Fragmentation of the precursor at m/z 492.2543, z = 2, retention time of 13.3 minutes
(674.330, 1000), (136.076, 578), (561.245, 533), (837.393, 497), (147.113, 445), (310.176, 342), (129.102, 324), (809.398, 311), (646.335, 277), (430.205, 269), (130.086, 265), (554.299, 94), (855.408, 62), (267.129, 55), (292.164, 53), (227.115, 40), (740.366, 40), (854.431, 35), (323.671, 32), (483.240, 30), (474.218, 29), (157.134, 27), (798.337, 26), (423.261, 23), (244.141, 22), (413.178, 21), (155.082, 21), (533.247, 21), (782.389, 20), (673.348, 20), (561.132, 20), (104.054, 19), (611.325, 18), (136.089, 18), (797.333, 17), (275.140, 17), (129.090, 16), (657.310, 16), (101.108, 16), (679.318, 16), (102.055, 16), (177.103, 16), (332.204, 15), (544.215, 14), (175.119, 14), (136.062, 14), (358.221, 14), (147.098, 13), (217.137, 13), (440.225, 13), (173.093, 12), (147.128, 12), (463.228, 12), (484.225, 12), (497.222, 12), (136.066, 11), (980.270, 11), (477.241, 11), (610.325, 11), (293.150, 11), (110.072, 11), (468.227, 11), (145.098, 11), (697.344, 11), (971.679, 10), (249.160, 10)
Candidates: {"SRADMLYK": "very high, 99%"}
Elemental formula: C42H70N12O13S
Error: +3.5 ppm
Bonds covered: 5 of 7
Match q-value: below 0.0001
Source protein: Lactaldehyde dehydrogenase (Celly_0411, F0RIC0)
Residues: 67-74
Protein's organism: Cellulophaga lytica
Precursor neutral mass: 982.494 Da
Residues whose order the peaks leave open: S1-R2, A3-D4
Labelled peaks:
immonium K	101.108
immonium M	104.054
y1-H2O	129.102
y1-NH3	130.086
immonium Y	136.076
y1	147.113
b2-NH3	227.115
b2	244.141
y2-H2O	292.164
y2-NH3	293.150
y2	310.176
b4-NH3	413.178
y3	423.261
b4	430.205
y7-NH3++	440.225
a5	533.247
b5-NH3	544.215
y4	554.299
b5	561.245
a6	646.335
b6-NH3	657.310
b6	674.330
y6	740.366
a7	809.398
b7	837.393

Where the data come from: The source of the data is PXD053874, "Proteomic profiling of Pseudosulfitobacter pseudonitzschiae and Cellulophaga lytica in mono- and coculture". The study covers Cellulophaga lytica and Pseudosulfitobacter pseudonitzschiae. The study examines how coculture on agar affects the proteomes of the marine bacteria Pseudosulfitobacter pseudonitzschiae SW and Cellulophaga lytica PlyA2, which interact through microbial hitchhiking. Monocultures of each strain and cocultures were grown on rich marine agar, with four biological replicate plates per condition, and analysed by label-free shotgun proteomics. Recorded for this sample: material: cells from agar colonies; medium: RMAR agar (1.2% agar). The protease here was trypsin. The instrument in this experiment was Orbitrap Exploris 480; ions were fragmented by HCD.